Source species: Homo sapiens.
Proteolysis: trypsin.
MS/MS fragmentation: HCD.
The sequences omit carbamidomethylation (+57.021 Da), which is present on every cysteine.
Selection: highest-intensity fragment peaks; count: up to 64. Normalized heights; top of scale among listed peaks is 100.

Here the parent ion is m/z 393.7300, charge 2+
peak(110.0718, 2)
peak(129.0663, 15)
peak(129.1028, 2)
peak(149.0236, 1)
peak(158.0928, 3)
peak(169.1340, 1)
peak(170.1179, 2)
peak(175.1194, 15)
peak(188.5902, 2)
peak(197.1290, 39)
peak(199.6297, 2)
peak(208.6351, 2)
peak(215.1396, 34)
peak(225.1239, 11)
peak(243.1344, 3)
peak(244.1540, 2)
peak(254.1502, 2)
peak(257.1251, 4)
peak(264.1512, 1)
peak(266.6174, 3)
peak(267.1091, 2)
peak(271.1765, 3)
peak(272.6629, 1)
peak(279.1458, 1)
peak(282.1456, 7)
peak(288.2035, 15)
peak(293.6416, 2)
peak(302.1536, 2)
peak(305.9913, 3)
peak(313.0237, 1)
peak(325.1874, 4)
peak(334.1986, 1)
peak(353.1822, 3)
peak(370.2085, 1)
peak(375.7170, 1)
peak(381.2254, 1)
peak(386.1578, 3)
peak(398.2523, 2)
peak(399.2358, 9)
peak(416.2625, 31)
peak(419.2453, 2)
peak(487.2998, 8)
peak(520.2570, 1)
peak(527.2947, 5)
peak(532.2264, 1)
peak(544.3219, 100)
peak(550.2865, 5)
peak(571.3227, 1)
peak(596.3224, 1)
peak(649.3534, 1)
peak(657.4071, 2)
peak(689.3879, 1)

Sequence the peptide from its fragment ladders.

The neutral mass calculated from the precursor m/z 393.7300 and charge 2+ is 785.445 Da.

The y ladder begins at 19.018 (water plus a proton) and is read from the C-terminus:
y1 175.1194: +156.1016 = R
y2 288.2035: +113.0841 = L/I
y3 416.2625: +128.0590 = Q
y4 487.2998: +71.0373 = A
y5 544.3219: +57.0221 = G
y6 657.4071: +113.0852 = L/I
Subtract the last y ion from the whole peptide (MH+): 129.05 = E

The sequence assigned to this spectrum is EIGAQLR, and its computed mass is 785.440 Da. These steps cannot tell L from I.

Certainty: confident, 99%
Matched peaks: 175.12 = y1 +R | 288.20 = y2 +L | 416.26 = y3 +Q | 487.30 = y4 +A | 244.15 = y4++ | 544.32 = y5 +G | 272.66 = y5++ | 657.41 = y6 +I | 243.13 = b2 +EI | 158.09 = y1-NH3 | 271.18 = y2-NH3 | 398.25 = y3-H2O | 399.24 = y3-NH3 | 527.29 = y5-NH3 | 264.15 = y5-NH3++ | 225.12 = b2-H2O | 282.15 = b3-H2O | 353.18 = b4-H2O | 215.14 = a2 | 129.07 = internal-GA | 257.13 = internal-GAQ | 370.21 = internal-IGAQ